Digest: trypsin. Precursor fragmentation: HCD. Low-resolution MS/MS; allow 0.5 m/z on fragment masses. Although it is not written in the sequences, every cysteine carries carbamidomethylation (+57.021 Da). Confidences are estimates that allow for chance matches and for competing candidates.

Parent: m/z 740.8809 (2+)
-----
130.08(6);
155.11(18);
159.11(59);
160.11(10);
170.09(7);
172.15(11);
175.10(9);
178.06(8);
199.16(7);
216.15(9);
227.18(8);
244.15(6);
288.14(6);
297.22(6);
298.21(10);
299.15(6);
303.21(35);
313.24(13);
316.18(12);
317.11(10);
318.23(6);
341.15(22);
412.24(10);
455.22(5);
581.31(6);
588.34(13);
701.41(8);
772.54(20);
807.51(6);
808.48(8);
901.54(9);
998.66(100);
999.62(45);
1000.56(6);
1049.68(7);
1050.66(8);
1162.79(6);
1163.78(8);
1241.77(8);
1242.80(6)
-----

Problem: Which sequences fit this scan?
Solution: AAPGWPEALAVDGAR - 99%

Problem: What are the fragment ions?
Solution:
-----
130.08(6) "?";
155.11(18) "?";
159.11(59) "immonium W";
160.11(10) "?";
170.09(7) "?";
172.15(11) "?";
175.10(9) "y1";
178.06(8) "?";
199.16(7) "?";
216.15(9) "?";
227.18(8) "?";
244.15(6) "?";
288.14(6) "?";
297.22(6) "b4";
298.21(10) "?";
299.15(6) "?";
303.21(35) "y3";
313.24(13) "?";
316.18(12) "?";
317.11(10) "?";
318.23(6) "?";
341.15(22) "?";
412.24(10) "?";
455.22(5) "a5";
581.31(6) "?";
588.34(13) "y6";
701.41(8) "y7";
772.54(20) "y8";
807.51(6) "?";
808.48(8) "?";
901.54(9) "y9";
998.66(100) "y10";
999.62(45) "y10 M+1";
1000.56(6) "?";
1049.68(7) "?";
1050.66(8) "?";
1162.79(6) "?";
1163.78(8) "?";
1241.77(8) "y12";
1242.80(6) "y12 M+1"
-----

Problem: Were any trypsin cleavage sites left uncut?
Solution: There are none.

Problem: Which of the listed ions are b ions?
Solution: b4.

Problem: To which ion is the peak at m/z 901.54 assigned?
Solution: m/z 901.54 is identified as y9, representing the last 9 residues (EALAVDGAR), charge 1+.

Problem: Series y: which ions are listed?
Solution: y1, y3, y6, y7, y8, y9, y10 and y12.